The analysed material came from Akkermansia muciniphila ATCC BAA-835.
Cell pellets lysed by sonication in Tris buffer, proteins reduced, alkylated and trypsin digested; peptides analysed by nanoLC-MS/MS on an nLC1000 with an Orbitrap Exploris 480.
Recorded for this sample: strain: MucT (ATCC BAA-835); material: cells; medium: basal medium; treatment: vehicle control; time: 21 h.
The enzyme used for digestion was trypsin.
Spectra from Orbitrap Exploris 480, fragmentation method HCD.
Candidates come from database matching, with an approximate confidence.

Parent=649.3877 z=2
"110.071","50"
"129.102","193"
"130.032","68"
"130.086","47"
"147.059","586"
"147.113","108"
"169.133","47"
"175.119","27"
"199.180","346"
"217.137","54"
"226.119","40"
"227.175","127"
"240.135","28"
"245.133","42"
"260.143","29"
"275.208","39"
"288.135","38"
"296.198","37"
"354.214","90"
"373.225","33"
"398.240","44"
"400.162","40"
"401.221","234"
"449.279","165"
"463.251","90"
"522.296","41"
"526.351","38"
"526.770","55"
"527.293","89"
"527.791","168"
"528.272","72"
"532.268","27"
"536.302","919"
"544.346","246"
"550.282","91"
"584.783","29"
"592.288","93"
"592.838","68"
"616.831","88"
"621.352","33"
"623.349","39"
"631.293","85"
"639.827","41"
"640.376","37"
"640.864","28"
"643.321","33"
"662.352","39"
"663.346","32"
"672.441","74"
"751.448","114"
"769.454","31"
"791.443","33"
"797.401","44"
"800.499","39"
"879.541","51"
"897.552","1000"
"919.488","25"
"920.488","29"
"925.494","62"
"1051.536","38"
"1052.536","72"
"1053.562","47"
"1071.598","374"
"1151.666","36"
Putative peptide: LIC[+71.0371]PQKPATKK (confidence 0.90)
Chemical formula: C58H104N16O15S
Calculated mass: 1296.7588 Da
Precursor error: +1.6 ppm
Explained intensity: 67%
Backbone bonds with an ion: 8 of 10
Organism: Akkermansia muciniphila
Residues whose order the peaks leave open: P7-T9
Explained peaks: 147.113 is y1; 275.208 is y2; 544.346 is y5; 672.441 is y6; 800.499 is y7; 897.552 is y8; 449.279 is y8 2+; 1071.598 is y9; 536.302 is y9 2+; 592.838 is y10 2+; 227.175 is b2; 401.221 is b3; 1151.666 is b10; 129.102 is y1-H2O; 130.086 is y1-NH3; 879.541 is y8-H2O; 527.293 is y9-H2O 2+; 527.791 is y9-NH3 2+; 199.180 is a2; 373.225 is a3; 640.376 is p-H2O 2+; 226.119 is internal-PQ; 260.143 is internal-IC[+71.0371]-CO; 288.135 is internal-IC[+71.0371]; 354.214 is internal-PQK; 398.240 is internal-KPAT; 400.162 is internal-C[+71.0371]PQ; 623.349 is internal-PQKPAT